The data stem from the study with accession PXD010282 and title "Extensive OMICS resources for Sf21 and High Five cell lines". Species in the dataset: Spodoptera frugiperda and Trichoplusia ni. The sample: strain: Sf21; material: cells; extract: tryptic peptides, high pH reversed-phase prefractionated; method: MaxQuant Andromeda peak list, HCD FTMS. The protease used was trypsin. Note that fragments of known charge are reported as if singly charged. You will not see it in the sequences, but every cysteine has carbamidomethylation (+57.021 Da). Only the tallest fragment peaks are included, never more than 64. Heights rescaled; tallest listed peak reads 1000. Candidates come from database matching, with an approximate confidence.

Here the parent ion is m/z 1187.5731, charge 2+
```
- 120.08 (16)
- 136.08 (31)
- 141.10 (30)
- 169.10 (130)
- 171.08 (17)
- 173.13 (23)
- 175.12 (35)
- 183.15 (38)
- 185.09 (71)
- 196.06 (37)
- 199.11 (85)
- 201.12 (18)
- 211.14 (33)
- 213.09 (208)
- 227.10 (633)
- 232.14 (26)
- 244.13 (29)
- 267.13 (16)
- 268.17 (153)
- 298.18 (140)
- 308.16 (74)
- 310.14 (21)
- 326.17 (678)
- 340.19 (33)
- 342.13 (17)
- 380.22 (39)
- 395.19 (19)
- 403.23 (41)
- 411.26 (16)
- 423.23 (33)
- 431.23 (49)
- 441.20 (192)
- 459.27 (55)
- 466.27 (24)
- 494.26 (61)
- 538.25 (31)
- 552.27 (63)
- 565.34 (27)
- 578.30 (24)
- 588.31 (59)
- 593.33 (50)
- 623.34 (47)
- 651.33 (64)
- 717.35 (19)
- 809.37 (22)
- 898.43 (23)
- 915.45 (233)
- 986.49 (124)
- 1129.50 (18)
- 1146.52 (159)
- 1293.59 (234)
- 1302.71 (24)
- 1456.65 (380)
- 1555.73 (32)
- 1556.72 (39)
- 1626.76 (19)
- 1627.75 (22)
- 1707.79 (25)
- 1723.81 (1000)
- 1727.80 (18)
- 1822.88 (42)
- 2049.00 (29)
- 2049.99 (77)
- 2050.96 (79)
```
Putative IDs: {"DPIPEVPAVYFCAPTEENLGR": "secure, 99%"}
Mods: only the fixed ones | Chemical formula: C106H160N26O34S | Calculated mass: 2373.1311 Da | Matched intensity: 85% | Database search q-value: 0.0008 | Precursor neutral mass: 2373.132 Da
Annotation: 120.08 is imm(F) | 136.08 is imm(Y) | 141.10 is internal-PA-CO | 169.10 is internal-PA | 175.12 is y1 | 183.15 is internal-PI-CO | 185.09 is a2 | 199.11 is internal-PT | 211.14 is internal-PI | 213.09 is b2 | 227.10 is internal-PE | 232.14 is y2 | 268.17 is internal-VPA | 298.18 is a3 | 308.16 is b3-H2O | 326.17 is b3 | 340.19 is internal-IPE | 431.23 is internal-PAVY | 459.27 is y4 | 494.26 is internal-PEVPA | 552.27 is b5 | 578.30 is internal-PAVYF | 588.31 is y5 | 593.33 is internal-PEVPAV | 623.34 is a6 | 651.33 is b6 | 717.35 is y6 | 898.43 is y8-NH3 | 915.45 is y8 | 986.49 is y9 | 1129.50 is y10-NH3 | 1146.52 is y10 | 1293.59 is y11 | 1456.65 is y12 | 1555.73 is y13 | 1626.76 is y14 | 1723.81 is y15 | 1822.88 is y16